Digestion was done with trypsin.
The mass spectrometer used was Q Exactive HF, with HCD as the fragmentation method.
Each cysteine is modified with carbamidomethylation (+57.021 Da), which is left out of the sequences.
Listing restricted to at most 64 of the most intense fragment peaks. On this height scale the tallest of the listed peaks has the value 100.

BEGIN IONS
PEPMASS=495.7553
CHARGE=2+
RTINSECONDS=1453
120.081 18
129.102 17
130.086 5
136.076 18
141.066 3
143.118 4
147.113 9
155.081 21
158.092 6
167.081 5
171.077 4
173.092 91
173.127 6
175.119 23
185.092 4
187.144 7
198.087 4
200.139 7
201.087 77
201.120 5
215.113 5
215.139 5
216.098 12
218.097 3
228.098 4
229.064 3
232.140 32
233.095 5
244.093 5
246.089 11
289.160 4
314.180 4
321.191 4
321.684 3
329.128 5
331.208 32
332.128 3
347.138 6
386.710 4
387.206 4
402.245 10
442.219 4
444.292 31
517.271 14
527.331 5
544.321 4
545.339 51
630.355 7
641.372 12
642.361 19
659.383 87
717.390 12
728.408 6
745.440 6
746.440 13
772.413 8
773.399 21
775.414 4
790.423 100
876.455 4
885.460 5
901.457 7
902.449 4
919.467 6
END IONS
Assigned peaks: y7 at 790.423, a2 at 173.092, y6 at 659.383, b2 at 201.087, y5 at 545.339, y2 at 232.140, y3 at 331.208, y4 at 444.292, y1 at 175.119, y7-NH3 at 773.399, y6-NH3 at 642.361, y6-H2O at 641.372, NT internal at 216.098, MN internal at 246.089, y7-H2O at 772.413, TL-CO internal at 187.144, y8-H2O at 901.457, y1-NH3 at 158.092, MNT internal at 347.138, y8 at 919.467, y2-NH3 at 215.113, TL internal at 215.139, MNT-H2O internal at 329.128, y5-H2O at 527.331, y7-NH3²⁺ at 387.206, y3-NH3 at 314.180, y6-H2O²⁺ at 321.191, NT-H2O internal at 198.087, y7-H2O²⁺ at 386.710, b3 at 332.128, y6-NH3²⁺ at 321.684, MN-CO internal at 218.097
Matches: {"AEMNTLVGR": 0.99}
Modifications: none
Formula: C40H71N13O14S
Theoretical neutral mass: 989.4964 Da
Precursor error: -0.4 ppm
Measured neutral mass: 989.496 Da
Order taken from the database: none